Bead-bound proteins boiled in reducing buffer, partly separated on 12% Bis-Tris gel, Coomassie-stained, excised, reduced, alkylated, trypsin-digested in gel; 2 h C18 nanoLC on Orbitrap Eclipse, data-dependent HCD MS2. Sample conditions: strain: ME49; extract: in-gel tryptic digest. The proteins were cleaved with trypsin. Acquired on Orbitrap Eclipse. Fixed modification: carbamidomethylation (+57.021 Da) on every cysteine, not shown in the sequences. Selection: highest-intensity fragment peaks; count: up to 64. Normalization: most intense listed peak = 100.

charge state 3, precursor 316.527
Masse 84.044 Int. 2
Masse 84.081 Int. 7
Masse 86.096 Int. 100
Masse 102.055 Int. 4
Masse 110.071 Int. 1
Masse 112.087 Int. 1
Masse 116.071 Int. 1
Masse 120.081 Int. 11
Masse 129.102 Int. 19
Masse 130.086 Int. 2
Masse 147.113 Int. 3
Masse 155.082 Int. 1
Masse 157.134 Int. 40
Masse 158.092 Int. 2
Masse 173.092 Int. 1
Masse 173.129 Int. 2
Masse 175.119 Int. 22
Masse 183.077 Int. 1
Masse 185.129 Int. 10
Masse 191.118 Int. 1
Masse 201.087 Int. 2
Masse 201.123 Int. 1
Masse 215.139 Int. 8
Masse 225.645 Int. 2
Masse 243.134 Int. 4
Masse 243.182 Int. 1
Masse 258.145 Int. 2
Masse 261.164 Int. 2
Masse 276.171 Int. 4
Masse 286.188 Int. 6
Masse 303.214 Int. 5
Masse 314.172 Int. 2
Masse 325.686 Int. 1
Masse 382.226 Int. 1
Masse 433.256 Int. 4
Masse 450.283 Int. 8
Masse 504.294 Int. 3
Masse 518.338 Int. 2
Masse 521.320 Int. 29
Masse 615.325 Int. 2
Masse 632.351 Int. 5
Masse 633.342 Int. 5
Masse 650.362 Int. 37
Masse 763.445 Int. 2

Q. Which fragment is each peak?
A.
175.119  y1
303.214  y2
450.283  y3
225.645  y3^2
521.320  y4
261.164  y4^2
650.362  y5
325.686  y5^2
763.445  y6
382.226  y6^2
185.129  b2
158.092  y1-17
286.188  y2-17
433.256  y3-17
504.294  y4-17
632.351  y5-18
633.342  y5-17
157.134  a2
173.092  int(EA-28)
183.077  int(EA-18)
201.087  int(EA)
215.139  int(LE-28)
243.134  int(LE)
276.171  int(FK)
314.172  int(ALE)
84.044  immonium E-18
84.081  immonium K-17
86.096  immonium L/I
102.055  immonium E
112.087  immonium R-17
120.081  immonium F

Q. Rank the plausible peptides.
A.
1. LALEAFKR	very strong, 99%

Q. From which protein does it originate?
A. PP2C, putative (TGME49_281580, S8GP58), residues 646 to 653.

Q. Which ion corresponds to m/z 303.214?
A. m/z 303.214 is y2: the last 2 residues (KR), charge 1+.